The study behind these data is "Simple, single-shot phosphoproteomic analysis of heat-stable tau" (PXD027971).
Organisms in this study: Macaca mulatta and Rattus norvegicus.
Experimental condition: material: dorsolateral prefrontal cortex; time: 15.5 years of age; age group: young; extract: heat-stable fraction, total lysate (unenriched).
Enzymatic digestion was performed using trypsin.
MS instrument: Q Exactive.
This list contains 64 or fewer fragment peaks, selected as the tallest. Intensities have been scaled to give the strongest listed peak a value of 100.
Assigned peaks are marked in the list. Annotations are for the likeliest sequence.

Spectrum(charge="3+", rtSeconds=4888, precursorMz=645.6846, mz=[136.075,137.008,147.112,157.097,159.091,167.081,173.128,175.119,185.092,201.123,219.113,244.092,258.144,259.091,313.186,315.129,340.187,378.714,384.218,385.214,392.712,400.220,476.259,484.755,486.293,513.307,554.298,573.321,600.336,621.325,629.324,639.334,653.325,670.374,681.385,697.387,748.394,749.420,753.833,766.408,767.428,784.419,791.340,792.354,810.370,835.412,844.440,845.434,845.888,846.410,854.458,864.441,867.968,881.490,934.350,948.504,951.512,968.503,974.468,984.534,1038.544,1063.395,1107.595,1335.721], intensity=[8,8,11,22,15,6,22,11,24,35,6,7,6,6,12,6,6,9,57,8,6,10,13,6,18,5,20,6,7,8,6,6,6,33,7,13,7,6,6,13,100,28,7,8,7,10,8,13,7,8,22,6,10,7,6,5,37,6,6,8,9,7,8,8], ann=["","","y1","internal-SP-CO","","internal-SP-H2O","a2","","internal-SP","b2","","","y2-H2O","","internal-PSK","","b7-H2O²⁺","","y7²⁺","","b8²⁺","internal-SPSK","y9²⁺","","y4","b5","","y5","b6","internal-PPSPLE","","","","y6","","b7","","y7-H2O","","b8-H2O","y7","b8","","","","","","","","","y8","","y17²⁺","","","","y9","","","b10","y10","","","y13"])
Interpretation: LSPSKSPSLSPSPPSPLEK, probability 99%
Theoretical neutral mass: 1934.0361 Da; Matched intensity: 68%; Bond coverage: 13 of 18; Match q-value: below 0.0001; Neutral mass: 1934.032 Da